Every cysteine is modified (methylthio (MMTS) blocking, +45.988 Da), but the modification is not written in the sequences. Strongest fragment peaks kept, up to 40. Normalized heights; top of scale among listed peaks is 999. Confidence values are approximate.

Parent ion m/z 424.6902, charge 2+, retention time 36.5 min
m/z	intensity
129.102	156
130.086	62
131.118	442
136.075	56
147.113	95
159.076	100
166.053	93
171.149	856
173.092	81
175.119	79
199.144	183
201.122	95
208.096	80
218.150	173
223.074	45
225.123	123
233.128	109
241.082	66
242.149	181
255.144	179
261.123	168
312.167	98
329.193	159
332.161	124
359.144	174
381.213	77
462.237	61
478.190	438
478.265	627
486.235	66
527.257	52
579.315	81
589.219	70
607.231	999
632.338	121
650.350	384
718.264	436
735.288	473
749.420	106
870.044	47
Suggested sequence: LQECGPR - 0.98
Modifications: only the fixed ones | Elemental formula: C33H57N11O11S2 | Calculated mass: 847.3680 Da | Error: -2.6 ppm | Explained intensity: 43% | Backbone bonds with an ion: 5 of 6 | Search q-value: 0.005 | From protein: Brix domain-containing protein (AXG93_3309s1420, A0A176W6F4) | Position in protein: 309-315 | Species: Marchantia polymorpha | Precursor neutral mass: 847.366 Da
Fragment matches: 175.119 (y1); 225.123 (b2-NH3); 242.149 (b2); 255.144 (y2-NH3); 312.167 (y3-NH3); 329.193 (y3); 359.144 (y6-H2O++); 478.190 (y4); 589.219 (y5-H2O); 607.231 (y5); 718.264 (y6-NH3); 735.288 (y6)

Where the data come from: The sample originates from Marchantia polymorpha. Enzyme used for proteolysis: trypsin. The spectra come from Orbitrap Exploris 480, and fragmentation was by HCD.